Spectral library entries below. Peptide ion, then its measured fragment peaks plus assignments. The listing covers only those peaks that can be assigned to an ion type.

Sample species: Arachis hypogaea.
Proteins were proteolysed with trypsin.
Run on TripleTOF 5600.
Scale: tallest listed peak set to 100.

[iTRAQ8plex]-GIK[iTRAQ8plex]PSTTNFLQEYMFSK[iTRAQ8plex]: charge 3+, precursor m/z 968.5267
305.213 = 73 [cleaved tag], 362.240 = 42 [b1], 447.322 = 43 [a2], 451.325 = 54 [y1], 475.314 = 80 [b2],
538.357 = 84 [y2], 596.875 = 30 [b6 2+], 685.416 = 80 [y3], 704.432 = 58 [b8 2+], 816.450 = 35 [y4],
834.490 = 50 [b10 2+], 879.617 = 24 [a3], 907.628 = 31 [b3], 979.510 = 30 [y5], 1108.560 = 64 [y6],
1554.902 = 100 [b9], 1925.092 = 63 [b12]
Conf.: 0.99